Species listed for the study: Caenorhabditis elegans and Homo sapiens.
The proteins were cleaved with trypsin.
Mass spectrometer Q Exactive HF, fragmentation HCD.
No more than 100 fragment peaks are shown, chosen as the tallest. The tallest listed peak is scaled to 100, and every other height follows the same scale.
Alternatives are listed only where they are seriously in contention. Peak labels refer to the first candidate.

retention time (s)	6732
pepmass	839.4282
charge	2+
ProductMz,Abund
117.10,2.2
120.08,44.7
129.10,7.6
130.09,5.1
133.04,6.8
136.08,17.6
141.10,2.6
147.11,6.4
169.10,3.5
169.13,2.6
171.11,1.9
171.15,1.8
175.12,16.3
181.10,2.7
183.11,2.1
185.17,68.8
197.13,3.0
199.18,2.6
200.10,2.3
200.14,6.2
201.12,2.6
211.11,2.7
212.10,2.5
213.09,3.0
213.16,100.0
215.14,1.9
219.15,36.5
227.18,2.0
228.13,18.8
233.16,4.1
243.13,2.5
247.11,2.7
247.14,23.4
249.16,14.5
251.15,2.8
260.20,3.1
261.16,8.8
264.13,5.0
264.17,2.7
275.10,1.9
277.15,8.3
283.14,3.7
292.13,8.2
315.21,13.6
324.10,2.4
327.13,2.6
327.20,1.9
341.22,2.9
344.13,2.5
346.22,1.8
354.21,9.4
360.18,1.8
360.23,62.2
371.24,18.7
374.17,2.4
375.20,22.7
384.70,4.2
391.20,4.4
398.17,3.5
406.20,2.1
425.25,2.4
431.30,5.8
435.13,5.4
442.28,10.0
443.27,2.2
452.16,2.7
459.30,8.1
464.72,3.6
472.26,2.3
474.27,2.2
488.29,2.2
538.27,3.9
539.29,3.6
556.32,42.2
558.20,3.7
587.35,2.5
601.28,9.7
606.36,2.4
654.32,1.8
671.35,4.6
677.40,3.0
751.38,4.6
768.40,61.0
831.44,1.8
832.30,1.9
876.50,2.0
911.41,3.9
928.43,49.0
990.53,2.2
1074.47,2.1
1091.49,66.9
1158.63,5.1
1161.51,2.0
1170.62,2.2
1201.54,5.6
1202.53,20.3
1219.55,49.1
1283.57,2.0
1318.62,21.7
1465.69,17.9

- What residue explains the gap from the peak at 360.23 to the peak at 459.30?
  The gap amounts to 99.07; the matching residue is valine (V) at residue mass 99.07.

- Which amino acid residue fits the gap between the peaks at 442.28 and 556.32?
  The match is asparagine (N): gap 114.04, residue mass 114.04.

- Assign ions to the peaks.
  175.12 is y1 +R, 371.24 is y3 +PV, 442.28 is y4 +A, 556.32 is y5 +N, 671.35 is y6 +D, 768.40 is y7 +P, 384.70 is y7^2, 928.43 is y8 +C[+57.0215], 464.72 is y8^2, 1091.49 is y9 +Y, 1219.55 is y10 +Q, 1318.62 is y11 +V, 1465.69 is y12 +F, 213.16 is b2 +VI, 360.23 is b3 +F, 459.30 is b4 +V, 587.35 is b5 +Q, 354.21 is y3-NH3, 425.25 is y4-NH3, 539.29 is y5-NH3, 654.32 is y6-NH3, 751.38 is y7-NH3, 911.41 is y8-NH3, 1074.47 is y9-NH3, 1201.54 is y10-H2O, 1202.53 is y10-NH3, 601.28 is y10-H2O^2, 185.17 is a2, 431.30 is a4, 141.10 is AP-CO internal, 169.10 is AP internal, 169.13 is PV-CO internal, 197.13 is PV internal, 200.14 is VQ-CO internal, 213.09 is PD internal, 219.15 is FV-CO internal, 228.13 is VQ internal, 233.16 is IF-CO internal, 247.14 is FV internal, 261.16 is IF internal, 264.13 is QY-CO internal, 283.14 is NAP internal, 292.13 is QY internal, 324.10 is YC[+57.0215] internal, 327.13 is PDN internal, 375.20 is FVQ internal, 391.20 is VQY internal, 398.17 is PDNA internal, 452.16 is QYC[+57.0215] internal, 488.29 is IFVQ internal, 538.27 is FVQY internal, 120.08 is immonium F, 133.04 is immonium C(cam), 136.08 is immonium Y

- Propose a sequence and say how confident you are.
  VIFVQYC[+57.0215]PDNAPVR, probability 99%

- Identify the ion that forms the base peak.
  m/z 213.16 is labelled b2, which refers to the first 2 residues (VI), charge 1+.

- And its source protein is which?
  Actin-depolymerizing factor 2, isoform c (unc-60, Q07749, Caenorhabditis elegans), residues 92 to 105.

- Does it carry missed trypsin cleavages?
  Zero missed sites.

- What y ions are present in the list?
  y1, y3, y4, y5, y6, y7, y8, y9, y10, y11 and y12.